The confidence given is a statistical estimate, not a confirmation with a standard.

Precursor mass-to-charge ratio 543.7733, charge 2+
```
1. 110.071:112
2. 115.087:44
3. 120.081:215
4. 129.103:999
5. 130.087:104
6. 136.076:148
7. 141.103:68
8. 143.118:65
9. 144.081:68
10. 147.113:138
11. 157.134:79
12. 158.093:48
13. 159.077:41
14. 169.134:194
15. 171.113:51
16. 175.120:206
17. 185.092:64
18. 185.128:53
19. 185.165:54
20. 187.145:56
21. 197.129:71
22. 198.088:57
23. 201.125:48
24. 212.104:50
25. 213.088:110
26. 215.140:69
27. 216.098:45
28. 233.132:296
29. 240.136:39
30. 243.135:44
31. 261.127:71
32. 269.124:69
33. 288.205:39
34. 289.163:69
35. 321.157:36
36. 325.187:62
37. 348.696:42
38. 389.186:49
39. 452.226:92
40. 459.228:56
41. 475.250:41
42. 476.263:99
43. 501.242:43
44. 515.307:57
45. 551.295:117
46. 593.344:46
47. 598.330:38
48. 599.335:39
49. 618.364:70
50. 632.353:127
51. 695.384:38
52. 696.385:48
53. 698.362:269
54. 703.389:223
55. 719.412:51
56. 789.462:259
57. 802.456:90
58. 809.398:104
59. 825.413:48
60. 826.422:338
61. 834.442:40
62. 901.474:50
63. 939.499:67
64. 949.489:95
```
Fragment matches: y1 +R (175.120), y3 +NY (452.226), y4 +V (551.295), y5 +F (698.362), y6 +Q (826.422), y7 +L (939.499), b2 +M[+15.9949]L (261.127), b3 +Q (389.186), y1-NH3 (158.093), y2-NH3 (321.157), y6-NH3 (809.398), b2-CH4SO (197.129), b3-CH4SO (325.187), a2 (233.132), imm. F (120.081), imm. Y (136.076)
Shortlist:
1. M[+15.9949]LQFVNYR	secure, 99%
Chemical formula: C49H75N13O13S | Monoisotopic mass: 1085.5328 Da | Backbone bonds with an ion: 6 of 7 | Measured neutral mass: 1085.532 Da | Order taken from the database: N6-Y7

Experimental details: Organism: Triticum aestivum. Sample details: material: protoplasts; genotype: transient expression of TaSGT1-GFP; treatment: bait TaSGT1-GFP; time: 16 h after transfection; extract: immunoprecipitation eluate. Proteolysis: trypsin. The method of fragmentation was HCD.